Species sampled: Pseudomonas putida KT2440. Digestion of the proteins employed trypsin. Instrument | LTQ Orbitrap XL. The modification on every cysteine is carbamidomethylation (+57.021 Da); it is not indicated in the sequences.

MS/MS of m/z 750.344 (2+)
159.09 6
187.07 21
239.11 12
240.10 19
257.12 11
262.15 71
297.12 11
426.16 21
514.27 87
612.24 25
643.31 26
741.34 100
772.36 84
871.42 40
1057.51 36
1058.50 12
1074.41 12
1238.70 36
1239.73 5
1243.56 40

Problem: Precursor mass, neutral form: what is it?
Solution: The calculation (m/z − 1.00728) × 2 returns 1498.673 Da.

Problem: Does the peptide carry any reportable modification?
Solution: No, nothing to report.

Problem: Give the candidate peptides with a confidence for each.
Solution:
1) QQGEWVEEPNQR 0.99

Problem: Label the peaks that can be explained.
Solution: precursor-H2O^2 (741.34), y4 (514.27), y6 (772.36), y7 (871.42), y10 (1243.56), y8 (1057.51), y5 (643.31), b5-NH3 (612.24), internal GE (187.07), b4-NH3 (426.16), b2-NH3 (240.10), b2-H2O (239.11), b3-NH3 (297.12), b2 (257.12), immonium W (159.09)

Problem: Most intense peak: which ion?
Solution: For m/z 741.34, the assignment is precursor-H2O^2: the whole peptide after loss of water.

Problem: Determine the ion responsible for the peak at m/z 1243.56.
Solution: The peak at m/z 1243.56 is assigned to y10, which represents the last 10 residues (GEWVEEPNQR), charge 1+.

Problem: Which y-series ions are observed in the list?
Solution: y4, y5, y6, y7, y8 and y10.

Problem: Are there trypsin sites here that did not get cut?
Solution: The peptide contains none.